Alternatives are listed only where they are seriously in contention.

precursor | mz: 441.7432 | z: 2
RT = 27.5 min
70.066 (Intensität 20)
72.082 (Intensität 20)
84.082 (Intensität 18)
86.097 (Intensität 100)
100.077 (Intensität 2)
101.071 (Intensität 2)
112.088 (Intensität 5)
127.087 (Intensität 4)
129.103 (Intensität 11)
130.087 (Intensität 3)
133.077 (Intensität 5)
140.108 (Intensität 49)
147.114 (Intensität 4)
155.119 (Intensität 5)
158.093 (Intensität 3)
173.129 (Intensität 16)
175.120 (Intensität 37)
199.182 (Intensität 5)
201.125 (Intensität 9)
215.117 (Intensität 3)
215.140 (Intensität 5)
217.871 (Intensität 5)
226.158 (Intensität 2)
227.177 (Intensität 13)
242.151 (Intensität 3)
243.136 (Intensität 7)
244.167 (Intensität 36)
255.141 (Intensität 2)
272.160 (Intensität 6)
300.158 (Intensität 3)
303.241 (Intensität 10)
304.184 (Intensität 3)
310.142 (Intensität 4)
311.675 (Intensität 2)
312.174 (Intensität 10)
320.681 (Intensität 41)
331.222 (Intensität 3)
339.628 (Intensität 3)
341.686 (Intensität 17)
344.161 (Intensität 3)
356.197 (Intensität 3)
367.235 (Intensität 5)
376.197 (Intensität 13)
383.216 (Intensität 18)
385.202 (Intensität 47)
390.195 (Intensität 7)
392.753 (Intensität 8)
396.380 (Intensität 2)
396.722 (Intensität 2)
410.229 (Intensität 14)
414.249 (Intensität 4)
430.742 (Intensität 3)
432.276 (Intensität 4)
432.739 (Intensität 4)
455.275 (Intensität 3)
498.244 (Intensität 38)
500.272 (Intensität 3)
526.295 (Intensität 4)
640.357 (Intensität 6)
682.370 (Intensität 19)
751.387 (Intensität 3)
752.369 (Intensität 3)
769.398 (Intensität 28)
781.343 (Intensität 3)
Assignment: LSK[Propionyl]DAHR (good)
Modified residues: propionylation on K3
Elemental formula: C37H63N13O12
Calculated mass: 881.4719 Da
Error: -0.1 ppm
Explained intensity: 56%
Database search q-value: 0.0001
Precursor neutral mass: 881.472 Da
Order taken from the database: A5-H6
Fragment matches: L/I immonium at 86.097, y6^2 at 385.202, y4 at 498.244, y1 at 175.120, SK[Propionyl]-CO internal at 244.167, y6 at 769.398, y5 at 682.370, y3 at 383.216, y5^2 at 341.686, a2 at 173.129, y6-H2O^2 at 376.197, b2 at 201.125, SK[Propionyl] internal at 272.160, b3-H2O at 367.235, R-NH3 immonium at 112.088, parent-H2O^2 at 432.739, y6-NH3 at 752.369, y6-H2O at 751.387, b4 at 500.272, y1-NH3 at 158.093, K[Propionyl]D internal at 300.158

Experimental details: The sample was taken from Homo sapiens. Experimental condition: strain: U2OS; material: cells (histone gel bands from total extract). Digestion: trypsin. Recorded with HCD fragmentation (instrument: Q Exactive HF).